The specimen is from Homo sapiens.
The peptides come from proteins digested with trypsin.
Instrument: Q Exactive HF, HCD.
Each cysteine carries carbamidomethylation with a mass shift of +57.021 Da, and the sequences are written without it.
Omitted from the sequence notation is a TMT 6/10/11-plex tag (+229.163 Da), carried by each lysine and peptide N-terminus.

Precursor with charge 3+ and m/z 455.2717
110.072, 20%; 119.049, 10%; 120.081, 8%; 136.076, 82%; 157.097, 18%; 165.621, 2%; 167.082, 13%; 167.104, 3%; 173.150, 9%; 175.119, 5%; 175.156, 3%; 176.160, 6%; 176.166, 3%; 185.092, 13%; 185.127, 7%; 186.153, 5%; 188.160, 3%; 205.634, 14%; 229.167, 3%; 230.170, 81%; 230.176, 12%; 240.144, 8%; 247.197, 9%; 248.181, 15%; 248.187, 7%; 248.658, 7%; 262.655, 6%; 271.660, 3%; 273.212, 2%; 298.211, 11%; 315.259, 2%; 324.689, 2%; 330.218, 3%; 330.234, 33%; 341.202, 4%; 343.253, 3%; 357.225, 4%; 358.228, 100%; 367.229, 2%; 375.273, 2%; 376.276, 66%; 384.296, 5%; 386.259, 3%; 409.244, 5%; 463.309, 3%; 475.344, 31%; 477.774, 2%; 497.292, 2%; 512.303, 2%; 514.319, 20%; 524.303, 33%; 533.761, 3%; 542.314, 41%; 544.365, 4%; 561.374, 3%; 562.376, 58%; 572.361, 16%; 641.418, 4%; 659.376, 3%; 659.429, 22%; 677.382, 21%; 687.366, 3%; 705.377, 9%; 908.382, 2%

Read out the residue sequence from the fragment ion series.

The precursor, m/z 455.2717 with charge state 3+, has neutral mass 1362.793 Da.

Take water plus a proton (19.018) as the start and read the y series from the C-terminus:
y1 376.276: +357.258 = K(+229.16)
y2 475.344: +99.068 = V
y3 562.376: +87.032 = S
y4 659.429: +97.053 = P
Mass difference, last y ion to MH+: 704.37 = a gap, not read here

b series | from N-terminus | start H+ (1.007):
b1 358.228: +357.221 = Q with the terminal +229.16
b3 542.314: +184.086 = perhaps P + S (order unknown)
b4 705.377: +163.063 = Y

Partial sequence: Q<gap 184.086>YPSVK.

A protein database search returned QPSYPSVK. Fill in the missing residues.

PS weighs 184.085, for the gap of 184.086.
Whole peptide: calculated 1362.791 Da, measured 1362.793.

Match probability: 99%
Identified fragments: 136.08 (imm. Y) | 157.10 (internal PS-CO) | 167.08 (internal PS-H2O) | 185.09 (internal PS) | 230.17 (cleaved tag) | 330.22 (y4^2) | 330.23 (a1) | 358.23 (b1) | 376.28 (y1) | 475.34 (y2) | 514.32 (a3) | 524.30 (b3-H2O) | 542.31 (b3) | 544.37 (y3-H2O) | 562.38 (y3) | 641.42 (y4-H2O) | 659.43 (y4) | 677.38 (a4) | 687.37 (b4-H2O) | 705.38 (b4)